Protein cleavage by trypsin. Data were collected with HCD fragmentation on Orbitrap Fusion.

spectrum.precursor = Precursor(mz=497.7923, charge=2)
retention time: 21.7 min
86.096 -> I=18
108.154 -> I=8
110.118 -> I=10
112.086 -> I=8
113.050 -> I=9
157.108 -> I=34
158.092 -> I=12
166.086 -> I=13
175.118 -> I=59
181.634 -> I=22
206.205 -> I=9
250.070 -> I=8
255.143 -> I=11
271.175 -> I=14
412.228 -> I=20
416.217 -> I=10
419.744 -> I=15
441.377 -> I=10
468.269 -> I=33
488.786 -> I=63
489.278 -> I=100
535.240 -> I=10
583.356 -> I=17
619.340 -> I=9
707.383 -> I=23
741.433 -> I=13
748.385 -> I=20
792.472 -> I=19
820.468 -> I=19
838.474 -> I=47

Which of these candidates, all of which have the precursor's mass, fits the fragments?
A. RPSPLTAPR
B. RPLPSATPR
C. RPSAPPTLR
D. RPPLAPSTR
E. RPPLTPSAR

Choose C, RPSAPPTLR. Counting the matched b and y ions gives 5 for A, 5 for B, 9 for C, 5 for D and 5 for E.

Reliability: 0.99
Matched peaks:
* 86.096 = L/I immonium
* 112.086 = R-17 immonium
* 157.108 = y1-18
* 158.092 = y1-17
* 175.118 = y1
* 255.143 = b5^2+
* 271.175 = y2-17
* 412.228 = b4
* 419.744 = y8^2+
* 488.786 = parent-18^2+
* 489.278 = parent-17^2+
* 583.356 = y5
* 707.383 = b7
* 741.433 = y7
* 792.472 = a8
* 820.468 = b8
* 838.474 = y8